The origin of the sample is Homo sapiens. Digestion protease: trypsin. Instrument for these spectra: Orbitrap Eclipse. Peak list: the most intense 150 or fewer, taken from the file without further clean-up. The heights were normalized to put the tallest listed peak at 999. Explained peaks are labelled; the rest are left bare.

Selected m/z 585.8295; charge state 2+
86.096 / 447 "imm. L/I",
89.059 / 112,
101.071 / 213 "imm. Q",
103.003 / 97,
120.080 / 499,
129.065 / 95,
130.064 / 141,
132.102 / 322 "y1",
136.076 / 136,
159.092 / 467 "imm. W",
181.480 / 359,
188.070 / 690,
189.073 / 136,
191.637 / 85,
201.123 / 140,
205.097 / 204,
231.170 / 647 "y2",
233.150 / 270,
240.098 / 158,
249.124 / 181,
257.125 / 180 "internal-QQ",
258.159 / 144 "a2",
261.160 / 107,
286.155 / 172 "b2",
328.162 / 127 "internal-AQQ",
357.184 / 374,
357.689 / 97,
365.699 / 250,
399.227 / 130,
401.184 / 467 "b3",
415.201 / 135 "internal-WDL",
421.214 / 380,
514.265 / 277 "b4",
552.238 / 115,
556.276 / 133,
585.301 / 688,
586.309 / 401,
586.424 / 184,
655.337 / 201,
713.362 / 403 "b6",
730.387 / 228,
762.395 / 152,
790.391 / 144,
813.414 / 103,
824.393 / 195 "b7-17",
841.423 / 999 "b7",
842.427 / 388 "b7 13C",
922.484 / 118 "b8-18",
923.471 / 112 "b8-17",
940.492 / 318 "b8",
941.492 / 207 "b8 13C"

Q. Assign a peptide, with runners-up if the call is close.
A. VWDLAQQVVL
How sure: firm, 99%

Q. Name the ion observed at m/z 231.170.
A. That peak, m/z 231.170, is y2: the last 2 residues (VL), charge 1+.